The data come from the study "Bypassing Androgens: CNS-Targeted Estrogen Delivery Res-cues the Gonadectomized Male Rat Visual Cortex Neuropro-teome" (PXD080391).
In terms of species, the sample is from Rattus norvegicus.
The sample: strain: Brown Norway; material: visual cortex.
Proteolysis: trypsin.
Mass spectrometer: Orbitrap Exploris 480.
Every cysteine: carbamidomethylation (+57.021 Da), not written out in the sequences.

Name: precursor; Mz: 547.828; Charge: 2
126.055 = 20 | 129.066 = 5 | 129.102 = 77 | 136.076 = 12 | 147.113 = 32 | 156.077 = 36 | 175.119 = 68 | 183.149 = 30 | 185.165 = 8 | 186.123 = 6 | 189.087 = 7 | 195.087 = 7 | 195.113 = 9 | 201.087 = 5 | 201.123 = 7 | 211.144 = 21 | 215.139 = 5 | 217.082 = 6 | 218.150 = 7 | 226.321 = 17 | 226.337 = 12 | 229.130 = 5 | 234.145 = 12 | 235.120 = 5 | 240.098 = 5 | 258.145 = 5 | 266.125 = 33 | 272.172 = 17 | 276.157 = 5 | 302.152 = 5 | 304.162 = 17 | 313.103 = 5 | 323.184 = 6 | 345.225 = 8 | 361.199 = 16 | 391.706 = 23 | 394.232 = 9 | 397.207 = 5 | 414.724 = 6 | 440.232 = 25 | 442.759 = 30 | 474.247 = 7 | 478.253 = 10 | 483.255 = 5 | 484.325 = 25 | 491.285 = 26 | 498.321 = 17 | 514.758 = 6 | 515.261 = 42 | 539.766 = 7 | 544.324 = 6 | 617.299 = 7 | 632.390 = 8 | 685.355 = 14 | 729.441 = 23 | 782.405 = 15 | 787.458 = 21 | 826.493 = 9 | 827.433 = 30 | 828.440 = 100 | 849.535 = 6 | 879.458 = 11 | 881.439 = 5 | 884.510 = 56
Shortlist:
  IPPPLVHGKH 99%
Explained intensity: 24%; Taxon: Rattus norvegicus; Residues the ladder does not order: P4-V6, H7-K9
Identified fragments: 156.08 = y1, 478.25 = y4, 787.46 = y7, 394.23 = y7++, 884.51 = y8, 442.76 = y8++, 491.29 = y9++, 211.14 = b2, 323.18 = y3-H2O, 183.15 = a2, 544.32 = int PPLVH, 632.39 = int PLVHGK